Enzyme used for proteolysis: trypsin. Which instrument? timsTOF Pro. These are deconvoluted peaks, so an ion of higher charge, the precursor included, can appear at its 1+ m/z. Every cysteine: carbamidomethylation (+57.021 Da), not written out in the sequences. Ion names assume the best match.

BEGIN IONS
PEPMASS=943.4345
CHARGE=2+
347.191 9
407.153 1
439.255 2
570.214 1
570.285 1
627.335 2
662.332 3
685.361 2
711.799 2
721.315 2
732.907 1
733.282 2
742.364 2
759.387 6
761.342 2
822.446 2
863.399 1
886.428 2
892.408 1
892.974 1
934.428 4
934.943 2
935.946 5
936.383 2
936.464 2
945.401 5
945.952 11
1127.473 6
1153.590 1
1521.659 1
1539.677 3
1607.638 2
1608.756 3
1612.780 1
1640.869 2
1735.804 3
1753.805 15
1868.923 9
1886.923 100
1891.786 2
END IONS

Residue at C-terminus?
Residue: asparagine (N).

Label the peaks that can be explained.
b14 at 1753.805, y2 at 347.191, y6 at 759.387, b9 at 1127.473, precursor-H2O++ at 934.428, b13 at 1539.677, b14-H2O at 1735.804, y13 at 1608.756, y5 at 662.332, int(PESVK[hydroxyisobutyryl]) at 627.335, y6-NH3 at 742.364, b13-H2O++ at 761.342, b5 at 733.282, y14++ at 886.428, b12-H2O++ at 711.799, b3 at 407.153, b4 at 570.214, b13-H2O at 1521.659, y10 at 1153.590

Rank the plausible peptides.
NYEYYASHVPESVK[hydroxyisobutyryl]N
Conf.: strong, 90%

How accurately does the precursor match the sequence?
The theoretical m/z is 943.4338, which gives an error of +0.8 ppm.